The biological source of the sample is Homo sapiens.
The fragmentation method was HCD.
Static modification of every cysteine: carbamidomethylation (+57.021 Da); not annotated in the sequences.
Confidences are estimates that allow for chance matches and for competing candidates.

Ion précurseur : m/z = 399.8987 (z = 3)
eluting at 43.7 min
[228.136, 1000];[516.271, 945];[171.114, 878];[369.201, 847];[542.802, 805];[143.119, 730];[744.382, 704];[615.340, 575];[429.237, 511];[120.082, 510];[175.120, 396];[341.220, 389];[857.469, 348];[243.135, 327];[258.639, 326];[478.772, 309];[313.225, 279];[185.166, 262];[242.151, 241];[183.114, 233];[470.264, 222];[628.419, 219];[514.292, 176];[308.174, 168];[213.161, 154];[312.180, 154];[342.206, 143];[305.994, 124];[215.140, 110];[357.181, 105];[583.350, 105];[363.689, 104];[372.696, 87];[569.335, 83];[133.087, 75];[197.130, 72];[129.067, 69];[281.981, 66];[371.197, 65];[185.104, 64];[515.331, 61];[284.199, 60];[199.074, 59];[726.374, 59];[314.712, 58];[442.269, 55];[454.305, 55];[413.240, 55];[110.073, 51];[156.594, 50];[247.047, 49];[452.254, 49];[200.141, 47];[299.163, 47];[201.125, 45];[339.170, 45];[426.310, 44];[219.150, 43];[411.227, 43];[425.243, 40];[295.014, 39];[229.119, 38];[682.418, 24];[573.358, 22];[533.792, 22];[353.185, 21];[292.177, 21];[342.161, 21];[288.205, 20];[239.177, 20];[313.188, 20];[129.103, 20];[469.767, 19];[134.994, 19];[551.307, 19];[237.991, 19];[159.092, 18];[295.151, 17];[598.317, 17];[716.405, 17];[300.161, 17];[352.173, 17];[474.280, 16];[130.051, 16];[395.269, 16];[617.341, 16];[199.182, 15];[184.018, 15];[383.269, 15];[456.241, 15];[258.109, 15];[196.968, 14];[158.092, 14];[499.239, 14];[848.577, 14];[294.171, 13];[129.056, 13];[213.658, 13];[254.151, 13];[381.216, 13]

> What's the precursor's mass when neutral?
Using (m/z − 1.00728) × 3, the mass is 1196.674 Da.

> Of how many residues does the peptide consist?
The peptide has 11 residues.

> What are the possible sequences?
IGAVIEVFGHR
Chance of being right: 99%

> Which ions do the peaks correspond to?
| m/z | ion |
|---|---|
| 110.07 | H immonium |
| 120.08 | F immonium |
| 129.07 | internal GA |
| 143.12 | a2 |
| 156.59 | y2^2 |
| 158.09 | y1-NH3 |
| 171.11 | b2 |
| 175.12 | y1 |
| 185.10 | y3^2 |
| 185.17 | internal VI-CO |
| 201.13 | internal EV-CO |
| 213.16 | internal VI |
| 215.14 | internal IE-CO |
| 228.14 | internal GAV |
| 229.12 | internal EV |
| 242.15 | b3 |
| 243.14 | internal IE |
| 258.64 | y4^2 |
| 284.20 | internal AVI |
| 294.17 | y2-H2O |
| 295.15 | y2-NH3 |
| 308.17 | y5^2 |
| 312.18 | y2 |
| 313.23 | a4 |
| 341.22 | b4 |
| 342.21 | internal VIE |
| 352.17 | y3-NH3 |
| 363.69 | y6-H2O^2 |
| 369.20 | y3 |
| 372.70 | y6^2 |
| 413.24 | internal AVIE |
| 426.31 | a5 |
| 429.24 | y7^2 |
| 454.31 | b5 |
| 469.77 | y8-H2O^2 |
| 470.26 | y8-NH3^2 |
| 478.77 | y8^2 |
| 499.24 | y4-NH3 |
| 514.29 | y9^2 |
| 516.27 | y4 |
| 533.79 | y10-H2O^2 |
| 542.80 | y10^2 |
| 583.35 | b6 |
| 598.32 | y5-NH3 |
| 615.34 | y5 |
| 682.42 | b7 |
| 726.37 | y6-H2O |
| 744.38 | y6 |
| 857.47 | y7 |

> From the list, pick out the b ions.
b2, b3, b4, b5, b6 and b7.